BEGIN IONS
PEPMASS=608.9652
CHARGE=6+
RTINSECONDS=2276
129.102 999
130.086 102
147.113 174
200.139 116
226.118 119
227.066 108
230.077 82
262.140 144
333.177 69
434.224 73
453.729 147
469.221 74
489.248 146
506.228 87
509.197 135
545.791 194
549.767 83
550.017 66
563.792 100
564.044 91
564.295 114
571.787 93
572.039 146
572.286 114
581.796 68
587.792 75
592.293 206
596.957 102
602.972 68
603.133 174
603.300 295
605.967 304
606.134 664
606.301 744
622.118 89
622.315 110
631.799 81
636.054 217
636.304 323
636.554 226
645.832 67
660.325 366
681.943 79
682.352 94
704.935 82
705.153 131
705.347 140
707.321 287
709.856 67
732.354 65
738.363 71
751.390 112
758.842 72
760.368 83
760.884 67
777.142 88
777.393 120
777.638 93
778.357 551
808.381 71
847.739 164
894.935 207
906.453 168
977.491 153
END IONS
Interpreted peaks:
- y1, 147.113
- y2, 262.140
- y3, 333.177
- y4, 434.224
- y6, 592.293
- y7, 707.321
- y8, 778.357
- y9, 906.453
- y9^2, 453.729
- y10, 977.491
- y10^2, 489.248
- y11^2, 545.791
- y12^2, 603.300
- y13^2, 660.325
- y14^2, 709.856
- y18^2, 894.935
- y18^3, 596.957
- y22^3, 751.390
- y1-H2O, 129.102
- y1-NH3, 130.086
- b2-H2O, 227.066
- b9-H2O^2, 469.221
- b15-H2O^2, 758.842
- prec-H2O^6, 605.967
- prec-NH3^6, 606.134
- internal AK, 200.139
- internal ND, 230.077
- prec-NH3^6 M+1, 606.301
Best candidate: EDGNKPGKEDGNGVHVVKPGDTVNDIAKAN[Deamidated]GTTADK
Conf.: highly likely, 90%
Calculated mass: 3647.7663 Da; Protein's organism: Staphylococcus aureus; Precursor neutral mass: 3647.748 Da

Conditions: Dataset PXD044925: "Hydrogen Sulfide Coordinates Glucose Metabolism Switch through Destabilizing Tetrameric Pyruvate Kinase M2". Species: Homo sapiens. Conditions of this sample: strain: MDA-MB-231; material: cell lysate; treatment: sodium hydrosulfide (NaHS); dose: 100 nM for 30 min; extract: anti-PKM2 immunoprecipitation. The digesting enzyme was trypsin. Fragmentation used: HCD.